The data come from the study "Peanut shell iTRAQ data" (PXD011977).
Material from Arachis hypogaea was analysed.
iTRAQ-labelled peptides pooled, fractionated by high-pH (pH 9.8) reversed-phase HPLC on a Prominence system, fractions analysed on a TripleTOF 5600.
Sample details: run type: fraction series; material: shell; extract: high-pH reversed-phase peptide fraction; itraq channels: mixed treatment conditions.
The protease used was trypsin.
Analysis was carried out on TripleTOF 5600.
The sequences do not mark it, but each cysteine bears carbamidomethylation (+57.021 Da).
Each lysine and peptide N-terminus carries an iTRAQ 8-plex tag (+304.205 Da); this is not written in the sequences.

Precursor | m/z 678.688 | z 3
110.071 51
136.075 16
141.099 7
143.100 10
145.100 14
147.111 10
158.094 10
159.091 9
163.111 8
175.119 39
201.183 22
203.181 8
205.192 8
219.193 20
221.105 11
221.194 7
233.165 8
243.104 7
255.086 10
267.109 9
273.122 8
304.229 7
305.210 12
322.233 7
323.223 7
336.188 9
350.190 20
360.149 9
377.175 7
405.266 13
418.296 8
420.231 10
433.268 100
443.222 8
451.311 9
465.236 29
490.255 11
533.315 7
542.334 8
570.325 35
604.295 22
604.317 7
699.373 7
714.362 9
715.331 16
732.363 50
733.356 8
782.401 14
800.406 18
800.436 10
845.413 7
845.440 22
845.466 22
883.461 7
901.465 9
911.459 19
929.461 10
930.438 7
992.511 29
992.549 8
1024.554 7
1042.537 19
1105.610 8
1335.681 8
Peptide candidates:
  QHETELFLQNLSDR - 99%
Molecular formula: C81[13C]7H140N25[15N]O29
Explained intensity: 67%
Bonds covered: 12 of 13
Neutral mass: 2033.042 Da
Peak annotations: 110.071 imm. H, 158.094 y1-NH3, 175.119 y1, 267.109 internal-HE, 273.122 y2-NH3, 305.210 tag ion, 350.190 b3++, 360.149 y3-NH3, 377.175 y3, 405.266 a1, 433.268 b1, 443.222 internal-QNLS, 465.236 b5++, 490.255 y4, 542.334 a2, 570.325 b2, 604.295 y5, 699.373 b3, 714.362 y6-H2O, 715.331 y6-NH3, 732.363 y6, 782.401 b4-H2O, 800.406 b4, 845.440 y7, 901.465 a5, 911.459 b5-H2O, 929.461 b5, 992.511 y8, 1024.554 b6-H2O, 1042.537 b6, 1105.610 y9, 1335.681 y11